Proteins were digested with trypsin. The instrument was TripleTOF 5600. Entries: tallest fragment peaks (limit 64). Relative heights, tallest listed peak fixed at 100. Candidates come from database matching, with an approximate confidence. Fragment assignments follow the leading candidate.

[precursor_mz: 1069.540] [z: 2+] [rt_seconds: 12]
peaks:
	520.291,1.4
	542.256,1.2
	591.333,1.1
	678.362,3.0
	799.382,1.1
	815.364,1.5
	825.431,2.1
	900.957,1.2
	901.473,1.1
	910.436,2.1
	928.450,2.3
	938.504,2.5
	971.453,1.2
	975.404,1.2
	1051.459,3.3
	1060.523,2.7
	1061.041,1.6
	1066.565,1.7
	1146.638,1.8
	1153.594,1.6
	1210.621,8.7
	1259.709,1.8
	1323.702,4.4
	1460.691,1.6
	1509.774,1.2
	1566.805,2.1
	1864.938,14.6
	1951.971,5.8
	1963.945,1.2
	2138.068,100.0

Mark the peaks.
520.291 -> y4; 591.333 -> y5 +A; 678.362 -> y6 +S; 825.431 -> y7 +F; 938.504 -> y8 +L; 1066.565 -> y9 +Q; 1153.594 -> y10 +S; 1210.621 -> y11 +G; 1323.702 -> y12 +L; 1509.774 -> y13 +W; 1566.805 -> y14 +G; 1864.938 -> y18; 1951.971 -> y19 +S; 815.364 -> b9; 928.450 -> b10 +L; 1460.691 -> b15; 1963.945 -> b20; 1259.709 -> y12-64; 910.436 -> b10-18; 1060.523 -> parent-18^2; 1061.041 -> parent-17^2; 2138.068 -> parent

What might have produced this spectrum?
SVSPGGSGWLGSQLFSAM[Oxidation]VVR
Reliability: high, 99%

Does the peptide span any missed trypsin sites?
There are none.

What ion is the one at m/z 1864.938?
The peak at m/z 1864.938 is y18: the last 18 residues (PGGSGWLGSQLFSAMVVR), charge 1+.